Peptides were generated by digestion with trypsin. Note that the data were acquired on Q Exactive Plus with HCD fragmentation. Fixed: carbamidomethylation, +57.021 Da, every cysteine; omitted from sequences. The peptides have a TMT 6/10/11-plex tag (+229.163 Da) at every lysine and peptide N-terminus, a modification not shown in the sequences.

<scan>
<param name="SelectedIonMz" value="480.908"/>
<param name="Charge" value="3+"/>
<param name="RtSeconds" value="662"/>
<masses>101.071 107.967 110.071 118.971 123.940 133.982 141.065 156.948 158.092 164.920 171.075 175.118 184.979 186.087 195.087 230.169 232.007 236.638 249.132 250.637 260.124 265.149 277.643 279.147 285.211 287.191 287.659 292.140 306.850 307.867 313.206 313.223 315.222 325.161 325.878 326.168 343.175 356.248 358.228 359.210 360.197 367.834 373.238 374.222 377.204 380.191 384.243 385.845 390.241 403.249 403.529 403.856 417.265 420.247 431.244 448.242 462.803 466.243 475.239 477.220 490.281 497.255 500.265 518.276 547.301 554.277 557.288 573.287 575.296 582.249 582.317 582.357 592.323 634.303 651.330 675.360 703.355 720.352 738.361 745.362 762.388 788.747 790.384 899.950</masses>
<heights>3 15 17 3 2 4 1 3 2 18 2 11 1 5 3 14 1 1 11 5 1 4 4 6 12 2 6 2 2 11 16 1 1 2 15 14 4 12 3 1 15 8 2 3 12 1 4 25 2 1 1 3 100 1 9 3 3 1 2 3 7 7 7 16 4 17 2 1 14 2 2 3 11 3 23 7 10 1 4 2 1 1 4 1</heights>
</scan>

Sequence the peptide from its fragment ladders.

For precursor m/z 480.908 and charge 3+: neutral mass 1439.702 Da.

Stepping through the y ions from the C-terminus, beginning from water plus a proton (19.018):
y1 175.118: +156.100 = R
y3 360.197: +185.079 = tentatively A + N, or G + Q, order unknown
y4 497.255: +137.058 = H
y5 554.277: +57.022 = G
y6 651.330: +97.053 = P
y7 738.361: +87.031 = S
Difference between MH+ and the last y ion: 702.35 = residues not identified by this step

b ladder, read from the N-terminal end, beginning with a proton (1.007):
b1 287.191: +286.184 = G with the terminal +229.16
b2 374.222: +87.031 = S
b3 431.244: +57.022 = G
b4 518.276: +87.032 = S
b5 575.296: +57.020 = G
b6 703.355: +128.059 = Q
b7 790.384: +87.029 = S

From these steps alone: GSGSGQSPGH[185.079]R.

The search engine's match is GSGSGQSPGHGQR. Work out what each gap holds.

Gap 185.079 -> GQ (185.080)
Calculated mass 1439.707 Da; observed 1439.702 Da.

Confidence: 99%
Fragment annotation: y1 = 175.118, y3 = 360.197, y4 = 497.255, y4++ = 249.132, y5 = 554.277, y5++ = 277.643, y6 = 651.330, y6++ = 326.168, y7 = 738.361, b1 = 287.191, b2 = 374.222, b3 = 431.244, b4 = 518.276, b5 = 575.296, b6 = 703.355, b7 = 790.384, y1-NH3 = 158.092, y3-NH3 = 343.175, y6-NH3 = 634.303, y7-H2O = 720.352, b4-H2O = 500.265, b5-H2O = 557.288, a3 = 403.249, a4 = 490.281, a5 = 547.301, a6 = 675.360, a7 = 762.388, internal PGH = 292.140, internal PGHGQ = 477.220, immonium Q = 101.071, immonium H = 110.071, tag ion = 230.169